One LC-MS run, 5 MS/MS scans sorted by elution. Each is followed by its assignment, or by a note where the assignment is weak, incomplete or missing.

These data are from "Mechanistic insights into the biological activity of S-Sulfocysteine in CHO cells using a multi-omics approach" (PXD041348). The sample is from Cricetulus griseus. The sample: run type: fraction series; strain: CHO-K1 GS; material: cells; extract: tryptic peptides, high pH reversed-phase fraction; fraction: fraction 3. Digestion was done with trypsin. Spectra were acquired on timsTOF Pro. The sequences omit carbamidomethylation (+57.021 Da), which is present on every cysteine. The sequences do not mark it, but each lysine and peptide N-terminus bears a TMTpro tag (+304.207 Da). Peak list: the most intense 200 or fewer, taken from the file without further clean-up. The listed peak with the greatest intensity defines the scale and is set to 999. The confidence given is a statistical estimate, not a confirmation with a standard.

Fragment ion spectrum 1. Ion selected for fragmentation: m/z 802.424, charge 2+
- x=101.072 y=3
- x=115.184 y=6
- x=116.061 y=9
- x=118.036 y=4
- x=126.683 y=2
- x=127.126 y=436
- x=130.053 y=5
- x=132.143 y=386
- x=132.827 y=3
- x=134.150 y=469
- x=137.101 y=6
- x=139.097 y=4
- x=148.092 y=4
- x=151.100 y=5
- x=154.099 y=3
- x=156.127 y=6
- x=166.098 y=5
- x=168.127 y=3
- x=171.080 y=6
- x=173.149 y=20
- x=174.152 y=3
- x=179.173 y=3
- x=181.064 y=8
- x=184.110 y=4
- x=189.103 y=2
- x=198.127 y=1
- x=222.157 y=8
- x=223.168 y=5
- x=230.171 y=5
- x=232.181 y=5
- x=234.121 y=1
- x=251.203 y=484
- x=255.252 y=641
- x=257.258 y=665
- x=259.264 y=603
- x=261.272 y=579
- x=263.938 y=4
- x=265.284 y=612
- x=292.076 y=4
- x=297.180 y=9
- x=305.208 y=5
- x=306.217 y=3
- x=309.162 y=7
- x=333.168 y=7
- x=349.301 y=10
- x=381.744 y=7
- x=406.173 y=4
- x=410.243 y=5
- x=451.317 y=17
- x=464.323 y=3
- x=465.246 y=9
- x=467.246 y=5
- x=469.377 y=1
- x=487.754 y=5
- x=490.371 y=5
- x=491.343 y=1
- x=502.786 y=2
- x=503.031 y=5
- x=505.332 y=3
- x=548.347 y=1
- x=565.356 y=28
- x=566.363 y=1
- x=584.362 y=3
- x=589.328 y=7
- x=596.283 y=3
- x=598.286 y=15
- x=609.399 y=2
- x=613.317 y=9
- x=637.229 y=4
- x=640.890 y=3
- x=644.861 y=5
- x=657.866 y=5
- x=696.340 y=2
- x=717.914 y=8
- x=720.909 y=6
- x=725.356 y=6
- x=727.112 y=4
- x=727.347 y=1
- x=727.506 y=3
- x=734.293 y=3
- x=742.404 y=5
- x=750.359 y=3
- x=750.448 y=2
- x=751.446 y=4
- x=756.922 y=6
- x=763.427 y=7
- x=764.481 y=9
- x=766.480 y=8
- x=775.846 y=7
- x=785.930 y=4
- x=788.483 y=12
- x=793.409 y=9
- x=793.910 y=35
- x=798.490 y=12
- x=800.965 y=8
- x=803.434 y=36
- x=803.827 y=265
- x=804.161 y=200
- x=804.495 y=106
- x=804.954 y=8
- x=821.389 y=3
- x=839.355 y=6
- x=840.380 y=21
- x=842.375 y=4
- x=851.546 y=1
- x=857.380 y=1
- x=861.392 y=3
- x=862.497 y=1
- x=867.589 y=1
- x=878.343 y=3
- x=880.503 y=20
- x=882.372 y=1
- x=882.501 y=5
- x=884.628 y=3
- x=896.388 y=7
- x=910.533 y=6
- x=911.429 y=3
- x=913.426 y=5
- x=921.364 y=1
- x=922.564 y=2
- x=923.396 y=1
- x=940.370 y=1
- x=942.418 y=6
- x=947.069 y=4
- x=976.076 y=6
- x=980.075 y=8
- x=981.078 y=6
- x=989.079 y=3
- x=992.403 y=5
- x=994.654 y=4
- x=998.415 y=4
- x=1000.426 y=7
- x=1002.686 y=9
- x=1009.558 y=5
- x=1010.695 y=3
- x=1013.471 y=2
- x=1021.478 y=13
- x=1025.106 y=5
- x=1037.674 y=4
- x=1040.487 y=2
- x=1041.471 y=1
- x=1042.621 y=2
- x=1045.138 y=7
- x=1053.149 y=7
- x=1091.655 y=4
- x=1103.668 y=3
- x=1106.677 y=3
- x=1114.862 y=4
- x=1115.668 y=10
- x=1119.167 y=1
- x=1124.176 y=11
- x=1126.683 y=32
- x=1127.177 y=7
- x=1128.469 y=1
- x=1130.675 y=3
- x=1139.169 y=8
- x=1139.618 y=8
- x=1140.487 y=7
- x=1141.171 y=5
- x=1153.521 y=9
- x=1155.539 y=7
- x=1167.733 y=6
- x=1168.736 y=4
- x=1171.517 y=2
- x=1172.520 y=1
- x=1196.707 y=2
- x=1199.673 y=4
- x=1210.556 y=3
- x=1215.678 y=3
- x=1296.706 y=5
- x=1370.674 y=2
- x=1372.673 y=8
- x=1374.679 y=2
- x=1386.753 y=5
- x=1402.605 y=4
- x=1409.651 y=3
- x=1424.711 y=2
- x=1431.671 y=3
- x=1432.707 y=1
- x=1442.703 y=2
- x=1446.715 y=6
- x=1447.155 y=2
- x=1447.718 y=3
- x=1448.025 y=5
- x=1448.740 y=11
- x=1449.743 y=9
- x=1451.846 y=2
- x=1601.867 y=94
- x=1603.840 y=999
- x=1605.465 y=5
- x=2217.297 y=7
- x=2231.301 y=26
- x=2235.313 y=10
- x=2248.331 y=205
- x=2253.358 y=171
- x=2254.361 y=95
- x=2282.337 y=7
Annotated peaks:
y1	451.32
y2	565.36
y5	880.50
y7	1139.62
b1	465.25
b2	596.28
b4	839.36
b7	1153.52
y2-NH3	548.35
y5-H2O	862.50
b5-NH3	923.40
b6-H2O	1021.48
a3	696.34
prec-H2O²⁺	793.41
prec-NH3²⁺	793.91
prec	1603.84
imm Q	101.07
tag reporter	127.13
tag reporter	132.14
tag reporter	134.15
y2+i	566.36
Proposed sequence: CMQDTVNK
Estimated confidence: 90%

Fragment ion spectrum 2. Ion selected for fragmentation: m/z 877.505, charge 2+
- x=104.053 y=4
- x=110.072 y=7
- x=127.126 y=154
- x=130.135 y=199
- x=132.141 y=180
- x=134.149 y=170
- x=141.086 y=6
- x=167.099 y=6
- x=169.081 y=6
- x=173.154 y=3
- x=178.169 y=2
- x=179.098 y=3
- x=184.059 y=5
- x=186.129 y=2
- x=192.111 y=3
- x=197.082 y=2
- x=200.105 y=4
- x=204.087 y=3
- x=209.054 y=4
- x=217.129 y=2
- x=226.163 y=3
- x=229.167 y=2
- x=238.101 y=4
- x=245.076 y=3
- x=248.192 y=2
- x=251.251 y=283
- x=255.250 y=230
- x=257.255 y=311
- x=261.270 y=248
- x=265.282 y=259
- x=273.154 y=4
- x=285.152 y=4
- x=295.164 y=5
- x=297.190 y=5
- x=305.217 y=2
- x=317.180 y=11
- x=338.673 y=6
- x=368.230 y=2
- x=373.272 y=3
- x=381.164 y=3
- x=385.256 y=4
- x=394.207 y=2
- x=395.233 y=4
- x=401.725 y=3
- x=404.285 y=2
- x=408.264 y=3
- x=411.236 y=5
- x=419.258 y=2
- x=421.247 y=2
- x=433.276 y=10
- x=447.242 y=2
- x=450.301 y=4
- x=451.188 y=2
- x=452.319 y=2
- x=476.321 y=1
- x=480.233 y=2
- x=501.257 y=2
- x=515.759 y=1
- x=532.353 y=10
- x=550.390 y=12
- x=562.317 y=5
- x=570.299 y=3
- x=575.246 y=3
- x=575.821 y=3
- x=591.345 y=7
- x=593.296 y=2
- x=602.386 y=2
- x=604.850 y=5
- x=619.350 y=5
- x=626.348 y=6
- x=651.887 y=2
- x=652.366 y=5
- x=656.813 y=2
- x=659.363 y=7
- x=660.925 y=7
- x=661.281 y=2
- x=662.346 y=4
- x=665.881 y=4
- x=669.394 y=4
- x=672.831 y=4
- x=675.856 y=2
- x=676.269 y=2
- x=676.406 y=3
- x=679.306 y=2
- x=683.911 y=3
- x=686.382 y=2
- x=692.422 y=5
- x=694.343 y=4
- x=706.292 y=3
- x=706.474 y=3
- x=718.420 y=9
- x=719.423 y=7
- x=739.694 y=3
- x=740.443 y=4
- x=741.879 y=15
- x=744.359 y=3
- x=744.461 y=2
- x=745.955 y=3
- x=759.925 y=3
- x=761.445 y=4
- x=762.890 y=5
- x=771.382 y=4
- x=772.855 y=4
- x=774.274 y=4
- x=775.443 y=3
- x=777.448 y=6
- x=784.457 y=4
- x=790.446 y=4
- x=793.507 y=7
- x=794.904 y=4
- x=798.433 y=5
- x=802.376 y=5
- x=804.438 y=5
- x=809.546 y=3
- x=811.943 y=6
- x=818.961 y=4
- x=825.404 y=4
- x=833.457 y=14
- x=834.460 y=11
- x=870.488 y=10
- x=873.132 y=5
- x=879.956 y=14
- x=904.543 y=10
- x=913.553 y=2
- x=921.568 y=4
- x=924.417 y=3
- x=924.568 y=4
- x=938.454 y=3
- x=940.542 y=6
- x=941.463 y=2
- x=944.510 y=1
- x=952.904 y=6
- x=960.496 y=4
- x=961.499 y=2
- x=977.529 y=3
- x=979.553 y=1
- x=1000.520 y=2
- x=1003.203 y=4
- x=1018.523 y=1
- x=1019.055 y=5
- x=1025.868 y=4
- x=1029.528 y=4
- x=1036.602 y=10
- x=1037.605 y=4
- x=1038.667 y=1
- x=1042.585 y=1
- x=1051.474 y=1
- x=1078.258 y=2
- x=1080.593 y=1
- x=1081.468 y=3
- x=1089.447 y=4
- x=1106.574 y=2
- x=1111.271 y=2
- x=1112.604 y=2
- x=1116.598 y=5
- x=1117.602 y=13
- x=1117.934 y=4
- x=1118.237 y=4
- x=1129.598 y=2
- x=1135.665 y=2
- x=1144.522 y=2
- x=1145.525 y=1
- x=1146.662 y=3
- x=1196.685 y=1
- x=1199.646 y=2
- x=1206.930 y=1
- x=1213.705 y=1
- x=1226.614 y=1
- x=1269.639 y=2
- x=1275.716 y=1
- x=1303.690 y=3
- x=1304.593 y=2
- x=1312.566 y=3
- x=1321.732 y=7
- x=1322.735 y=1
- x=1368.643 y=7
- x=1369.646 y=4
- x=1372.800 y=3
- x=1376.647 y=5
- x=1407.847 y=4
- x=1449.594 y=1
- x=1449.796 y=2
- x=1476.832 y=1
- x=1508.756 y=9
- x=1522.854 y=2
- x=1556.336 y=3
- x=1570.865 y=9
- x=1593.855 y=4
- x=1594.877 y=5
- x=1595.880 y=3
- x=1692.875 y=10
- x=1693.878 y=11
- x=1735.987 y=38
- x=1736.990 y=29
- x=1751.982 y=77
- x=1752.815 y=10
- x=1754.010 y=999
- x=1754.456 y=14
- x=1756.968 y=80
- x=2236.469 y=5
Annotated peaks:
y2	550.39
y4	706.47
y5	793.51
y6	921.57
y7	1036.60
y8	1135.67
y9	1321.73
b1	433.28
b2	619.35
b3	718.42
b4	833.46
b9	1303.69
y6-NH3	904.54
y9-H2O²⁺	652.37
prec	1754.01
cleaved tag	305.22
tag reporter	127.13
tag reporter	130.14
tag reporter	132.14
tag reporter	134.15
b3+i	719.42
b4+i	834.46
y7+i	1037.61
y9+i	1322.74
Proposed sequence: QWVDQSGVVK
Estimated confidence: 60%
Not ruled out: something unlisted [40%]

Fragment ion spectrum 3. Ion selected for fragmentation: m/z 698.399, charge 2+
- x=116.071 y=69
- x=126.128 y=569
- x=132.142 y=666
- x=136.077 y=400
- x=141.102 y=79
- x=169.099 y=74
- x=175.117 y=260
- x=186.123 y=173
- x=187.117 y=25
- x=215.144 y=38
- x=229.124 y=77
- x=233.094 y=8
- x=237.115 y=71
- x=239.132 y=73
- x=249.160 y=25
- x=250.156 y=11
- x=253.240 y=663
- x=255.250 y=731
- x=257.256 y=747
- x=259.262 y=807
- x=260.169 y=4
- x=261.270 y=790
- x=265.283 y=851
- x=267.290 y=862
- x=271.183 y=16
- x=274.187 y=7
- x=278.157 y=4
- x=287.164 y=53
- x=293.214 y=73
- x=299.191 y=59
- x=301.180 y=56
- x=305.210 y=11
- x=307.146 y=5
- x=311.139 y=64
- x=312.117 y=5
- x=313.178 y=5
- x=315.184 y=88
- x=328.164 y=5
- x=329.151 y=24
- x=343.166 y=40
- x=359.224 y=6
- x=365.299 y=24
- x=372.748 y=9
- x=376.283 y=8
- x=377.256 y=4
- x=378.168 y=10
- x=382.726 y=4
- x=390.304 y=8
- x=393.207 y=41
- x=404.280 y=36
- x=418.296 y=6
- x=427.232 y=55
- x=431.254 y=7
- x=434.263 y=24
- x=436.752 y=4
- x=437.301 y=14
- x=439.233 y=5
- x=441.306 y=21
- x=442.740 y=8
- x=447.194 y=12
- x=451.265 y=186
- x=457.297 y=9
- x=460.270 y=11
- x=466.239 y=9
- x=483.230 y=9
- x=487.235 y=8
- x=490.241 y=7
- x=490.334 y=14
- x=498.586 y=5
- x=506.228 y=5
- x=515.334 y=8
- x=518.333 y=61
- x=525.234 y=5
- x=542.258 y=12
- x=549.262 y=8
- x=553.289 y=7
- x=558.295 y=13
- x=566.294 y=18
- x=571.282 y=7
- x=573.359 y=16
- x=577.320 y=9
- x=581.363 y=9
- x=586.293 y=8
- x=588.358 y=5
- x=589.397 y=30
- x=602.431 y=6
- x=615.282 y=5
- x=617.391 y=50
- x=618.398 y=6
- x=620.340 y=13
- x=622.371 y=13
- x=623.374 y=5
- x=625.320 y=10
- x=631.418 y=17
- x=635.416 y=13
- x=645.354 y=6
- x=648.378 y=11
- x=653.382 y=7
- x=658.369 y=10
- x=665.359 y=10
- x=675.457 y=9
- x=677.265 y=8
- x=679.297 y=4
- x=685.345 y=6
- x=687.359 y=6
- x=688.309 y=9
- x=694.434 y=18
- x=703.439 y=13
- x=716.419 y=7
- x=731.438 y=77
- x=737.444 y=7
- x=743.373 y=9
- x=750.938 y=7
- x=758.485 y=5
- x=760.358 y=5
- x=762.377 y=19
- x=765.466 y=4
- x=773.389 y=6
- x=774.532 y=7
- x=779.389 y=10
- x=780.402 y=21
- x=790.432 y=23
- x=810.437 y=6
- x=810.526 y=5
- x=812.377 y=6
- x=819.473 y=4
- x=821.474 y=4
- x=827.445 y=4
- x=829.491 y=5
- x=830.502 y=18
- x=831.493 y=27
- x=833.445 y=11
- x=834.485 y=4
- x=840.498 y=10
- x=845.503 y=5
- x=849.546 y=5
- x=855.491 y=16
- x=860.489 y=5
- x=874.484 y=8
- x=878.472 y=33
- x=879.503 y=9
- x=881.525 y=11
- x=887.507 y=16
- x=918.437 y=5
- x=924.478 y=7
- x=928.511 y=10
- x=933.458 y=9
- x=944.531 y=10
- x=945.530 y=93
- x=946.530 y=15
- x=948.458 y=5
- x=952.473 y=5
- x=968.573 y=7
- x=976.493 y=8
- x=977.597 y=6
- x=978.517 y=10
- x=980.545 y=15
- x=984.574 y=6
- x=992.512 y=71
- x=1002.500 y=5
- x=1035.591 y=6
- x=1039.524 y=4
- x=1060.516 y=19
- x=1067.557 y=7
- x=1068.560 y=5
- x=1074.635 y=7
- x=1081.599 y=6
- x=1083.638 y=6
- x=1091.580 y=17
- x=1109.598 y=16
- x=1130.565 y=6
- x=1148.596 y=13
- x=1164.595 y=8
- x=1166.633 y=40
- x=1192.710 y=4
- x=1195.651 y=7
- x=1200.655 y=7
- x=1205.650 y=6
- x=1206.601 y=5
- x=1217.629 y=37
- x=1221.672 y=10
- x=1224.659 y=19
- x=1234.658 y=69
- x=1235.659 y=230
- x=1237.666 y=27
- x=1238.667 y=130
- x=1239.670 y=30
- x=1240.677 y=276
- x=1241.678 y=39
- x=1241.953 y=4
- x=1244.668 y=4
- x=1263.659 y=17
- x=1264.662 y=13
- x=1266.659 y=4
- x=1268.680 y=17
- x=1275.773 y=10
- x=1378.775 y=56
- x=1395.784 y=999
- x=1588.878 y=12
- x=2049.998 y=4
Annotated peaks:
y1	175.12
y3	451.27
y4	566.29
y5	665.36
y6	779.39
y7	878.47
y8	992.51
b1	404.28
b3	617.39
b4	731.44
b5	830.50
b6	945.53
b8	1221.67
y4-NH3	549.26
y6-NH3	762.38
b6-NH3	928.51
b7-NH3	1091.58
a1	376.28
a2	490.33
a3	589.40
a4	703.44
prec	1395.78
imm Y	136.08
tag reporter	126.13
tag reporter	132.14
b3+i	618.40
b6+i	946.53
Proposed sequence: VNVNVDYIR
Estimated confidence: 90%

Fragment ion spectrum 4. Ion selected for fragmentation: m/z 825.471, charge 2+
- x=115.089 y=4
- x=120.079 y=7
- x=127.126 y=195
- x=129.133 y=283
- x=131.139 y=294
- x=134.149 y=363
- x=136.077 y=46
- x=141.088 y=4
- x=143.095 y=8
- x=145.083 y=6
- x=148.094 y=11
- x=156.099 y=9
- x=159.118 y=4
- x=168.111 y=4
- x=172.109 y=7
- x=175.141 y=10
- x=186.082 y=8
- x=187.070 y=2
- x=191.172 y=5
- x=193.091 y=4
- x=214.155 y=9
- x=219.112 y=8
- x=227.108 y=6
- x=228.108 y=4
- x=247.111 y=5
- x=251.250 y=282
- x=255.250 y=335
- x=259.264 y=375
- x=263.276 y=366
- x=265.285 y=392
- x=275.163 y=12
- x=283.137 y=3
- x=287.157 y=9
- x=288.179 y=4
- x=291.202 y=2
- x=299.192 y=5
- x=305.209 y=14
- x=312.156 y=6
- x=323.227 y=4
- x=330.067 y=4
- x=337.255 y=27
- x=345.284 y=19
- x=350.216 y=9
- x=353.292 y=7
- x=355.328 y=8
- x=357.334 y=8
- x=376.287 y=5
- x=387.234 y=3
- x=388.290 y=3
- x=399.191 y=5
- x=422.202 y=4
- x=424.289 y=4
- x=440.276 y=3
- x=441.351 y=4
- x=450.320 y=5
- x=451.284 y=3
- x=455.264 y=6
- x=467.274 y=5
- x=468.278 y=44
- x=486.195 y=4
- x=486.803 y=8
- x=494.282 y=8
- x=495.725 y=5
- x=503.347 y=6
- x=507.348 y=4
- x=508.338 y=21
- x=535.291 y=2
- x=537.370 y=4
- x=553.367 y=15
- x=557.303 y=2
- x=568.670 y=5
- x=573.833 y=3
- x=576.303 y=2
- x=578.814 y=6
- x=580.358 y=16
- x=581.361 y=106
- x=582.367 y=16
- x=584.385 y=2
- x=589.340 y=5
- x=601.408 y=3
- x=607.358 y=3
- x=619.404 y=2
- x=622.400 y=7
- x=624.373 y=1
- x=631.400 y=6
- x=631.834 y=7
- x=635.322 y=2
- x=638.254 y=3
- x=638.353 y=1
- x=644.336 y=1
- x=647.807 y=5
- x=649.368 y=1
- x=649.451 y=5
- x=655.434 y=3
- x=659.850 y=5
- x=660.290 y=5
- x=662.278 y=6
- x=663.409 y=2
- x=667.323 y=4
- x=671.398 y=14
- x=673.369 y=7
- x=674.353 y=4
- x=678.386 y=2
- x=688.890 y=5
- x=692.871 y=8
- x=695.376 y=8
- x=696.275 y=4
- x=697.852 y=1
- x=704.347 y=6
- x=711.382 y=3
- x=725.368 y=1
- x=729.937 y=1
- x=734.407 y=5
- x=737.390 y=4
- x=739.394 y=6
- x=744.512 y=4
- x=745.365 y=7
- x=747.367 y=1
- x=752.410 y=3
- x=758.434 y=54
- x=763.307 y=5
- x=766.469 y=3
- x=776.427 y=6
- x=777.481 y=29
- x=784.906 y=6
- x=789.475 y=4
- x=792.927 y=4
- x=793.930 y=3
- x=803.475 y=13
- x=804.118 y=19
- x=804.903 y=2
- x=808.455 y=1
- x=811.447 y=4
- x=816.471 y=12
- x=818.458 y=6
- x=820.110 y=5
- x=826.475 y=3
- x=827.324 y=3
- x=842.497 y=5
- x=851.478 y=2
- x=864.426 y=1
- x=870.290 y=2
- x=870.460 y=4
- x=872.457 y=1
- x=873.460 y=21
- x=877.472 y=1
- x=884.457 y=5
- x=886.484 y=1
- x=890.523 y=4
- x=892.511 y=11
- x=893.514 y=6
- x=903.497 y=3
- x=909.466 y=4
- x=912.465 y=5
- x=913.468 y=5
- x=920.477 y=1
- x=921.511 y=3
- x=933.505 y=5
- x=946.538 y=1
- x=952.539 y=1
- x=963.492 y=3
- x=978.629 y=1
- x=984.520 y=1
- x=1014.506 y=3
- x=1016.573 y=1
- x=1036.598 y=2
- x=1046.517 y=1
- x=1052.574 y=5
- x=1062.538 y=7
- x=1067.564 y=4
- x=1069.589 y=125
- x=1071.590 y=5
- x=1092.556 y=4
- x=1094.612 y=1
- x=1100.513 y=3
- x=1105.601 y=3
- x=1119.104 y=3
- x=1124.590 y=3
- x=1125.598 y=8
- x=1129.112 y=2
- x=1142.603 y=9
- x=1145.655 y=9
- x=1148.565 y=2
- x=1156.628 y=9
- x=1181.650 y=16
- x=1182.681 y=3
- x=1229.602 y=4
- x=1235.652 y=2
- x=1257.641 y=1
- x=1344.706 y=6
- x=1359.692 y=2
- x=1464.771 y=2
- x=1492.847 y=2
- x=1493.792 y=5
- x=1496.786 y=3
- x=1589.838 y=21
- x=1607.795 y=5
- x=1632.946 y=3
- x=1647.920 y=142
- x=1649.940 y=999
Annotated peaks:
y2	508.34
y3	671.40
y4	758.43
y5	873.46
y7	1069.59
y7²⁺	535.29
y8	1182.68
b1	468.28
b2	581.36
b4	777.48
b5	892.51
b7	1142.60
y7-NH3	1052.57
b7-H2O	1124.59
a1	440.28
a2	553.37
prec-H2O²⁺	816.47
prec	1649.94
imm Y	136.08
tag reporter	127.13
tag reporter	129.13
tag reporter	131.14
tag reporter	134.15
b2+i	582.37
b5+i	893.51
Proposed sequence: YIPVDSYGK
Estimated confidence: 90%

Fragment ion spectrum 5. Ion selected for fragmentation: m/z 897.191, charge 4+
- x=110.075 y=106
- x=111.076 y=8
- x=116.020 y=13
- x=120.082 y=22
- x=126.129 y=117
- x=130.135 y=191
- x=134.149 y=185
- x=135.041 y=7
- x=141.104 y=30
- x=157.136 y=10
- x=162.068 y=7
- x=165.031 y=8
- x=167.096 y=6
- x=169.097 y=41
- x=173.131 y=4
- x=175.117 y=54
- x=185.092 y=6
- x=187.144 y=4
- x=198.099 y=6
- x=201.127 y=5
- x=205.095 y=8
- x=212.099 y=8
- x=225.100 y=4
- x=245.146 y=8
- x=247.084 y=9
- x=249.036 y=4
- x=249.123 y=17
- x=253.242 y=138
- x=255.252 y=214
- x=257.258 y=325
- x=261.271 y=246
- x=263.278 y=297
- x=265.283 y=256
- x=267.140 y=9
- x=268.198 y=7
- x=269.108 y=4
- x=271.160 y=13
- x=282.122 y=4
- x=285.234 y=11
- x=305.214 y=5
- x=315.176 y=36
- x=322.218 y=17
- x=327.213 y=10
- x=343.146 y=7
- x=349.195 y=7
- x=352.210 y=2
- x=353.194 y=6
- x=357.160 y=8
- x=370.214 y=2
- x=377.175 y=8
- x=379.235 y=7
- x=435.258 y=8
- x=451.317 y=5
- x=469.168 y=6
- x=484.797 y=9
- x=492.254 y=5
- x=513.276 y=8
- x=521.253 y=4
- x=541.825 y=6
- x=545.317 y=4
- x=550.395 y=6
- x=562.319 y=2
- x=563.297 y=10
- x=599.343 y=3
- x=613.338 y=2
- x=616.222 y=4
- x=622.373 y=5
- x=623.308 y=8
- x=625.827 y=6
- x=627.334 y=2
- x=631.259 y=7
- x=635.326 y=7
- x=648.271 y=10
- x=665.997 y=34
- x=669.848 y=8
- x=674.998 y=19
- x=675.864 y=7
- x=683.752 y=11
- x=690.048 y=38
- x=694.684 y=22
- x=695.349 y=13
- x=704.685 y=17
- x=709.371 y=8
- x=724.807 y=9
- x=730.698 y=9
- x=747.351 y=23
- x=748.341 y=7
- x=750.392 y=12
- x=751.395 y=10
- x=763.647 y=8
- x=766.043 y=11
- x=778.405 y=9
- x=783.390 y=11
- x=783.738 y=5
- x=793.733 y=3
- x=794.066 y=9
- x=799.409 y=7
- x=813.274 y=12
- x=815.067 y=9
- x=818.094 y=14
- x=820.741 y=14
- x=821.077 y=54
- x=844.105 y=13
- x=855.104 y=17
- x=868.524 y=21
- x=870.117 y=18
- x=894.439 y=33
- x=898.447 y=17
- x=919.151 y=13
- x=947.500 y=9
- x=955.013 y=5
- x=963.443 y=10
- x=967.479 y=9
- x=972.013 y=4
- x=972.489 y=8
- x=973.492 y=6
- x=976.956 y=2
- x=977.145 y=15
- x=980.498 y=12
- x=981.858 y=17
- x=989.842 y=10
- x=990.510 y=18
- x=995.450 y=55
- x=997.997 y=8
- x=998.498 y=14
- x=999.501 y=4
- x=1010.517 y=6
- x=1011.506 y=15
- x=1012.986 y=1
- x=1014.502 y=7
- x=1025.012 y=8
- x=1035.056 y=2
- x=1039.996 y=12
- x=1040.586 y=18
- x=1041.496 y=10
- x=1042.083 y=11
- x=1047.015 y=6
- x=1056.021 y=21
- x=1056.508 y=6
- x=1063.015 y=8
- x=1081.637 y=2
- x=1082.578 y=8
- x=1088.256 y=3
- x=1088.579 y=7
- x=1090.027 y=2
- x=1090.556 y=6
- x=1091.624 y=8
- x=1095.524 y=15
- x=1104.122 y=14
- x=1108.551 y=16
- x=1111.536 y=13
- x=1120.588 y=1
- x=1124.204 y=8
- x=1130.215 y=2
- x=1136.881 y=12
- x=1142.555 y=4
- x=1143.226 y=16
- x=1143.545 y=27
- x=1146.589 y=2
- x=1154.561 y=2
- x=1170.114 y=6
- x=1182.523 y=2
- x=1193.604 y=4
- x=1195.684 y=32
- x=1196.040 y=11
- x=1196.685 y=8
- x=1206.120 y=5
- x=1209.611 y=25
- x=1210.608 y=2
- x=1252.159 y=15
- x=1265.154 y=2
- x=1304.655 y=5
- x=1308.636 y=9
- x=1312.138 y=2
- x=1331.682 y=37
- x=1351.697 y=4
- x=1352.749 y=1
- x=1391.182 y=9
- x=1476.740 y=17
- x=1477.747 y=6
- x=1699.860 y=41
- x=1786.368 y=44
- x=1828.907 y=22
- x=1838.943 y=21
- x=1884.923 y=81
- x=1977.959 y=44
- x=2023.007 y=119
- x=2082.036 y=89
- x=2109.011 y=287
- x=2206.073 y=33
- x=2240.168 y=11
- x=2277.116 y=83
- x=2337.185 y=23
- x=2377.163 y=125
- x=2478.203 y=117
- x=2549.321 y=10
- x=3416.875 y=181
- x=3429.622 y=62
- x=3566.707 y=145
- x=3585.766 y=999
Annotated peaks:
y1	175.12
y5	648.27
y6	747.35
y8	995.45
y9	1108.55
y10	1209.61
y11	1308.64
y13	1476.74
y21²⁺	1196.04
b2	563.30
b5	1195.68
b10	1828.91
b12	2023.01
b12³⁺	675.00
b16	2377.16
b17	2478.20
y5-NH3	631.26
b13-NH3²⁺	1047.02
b14-NH3²⁺	1095.52
prec	3585.77
imm F	120.08
cleaved tag	305.21
tag reporter	126.13
tag reporter	130.14
tag reporter	134.15
b5+i	1196.69
y10+i	1210.61
y13+i	1477.75
Proposed sequence: EEAEKPDFCNGHSPAVTITFVCPSER
Estimated confidence: 90%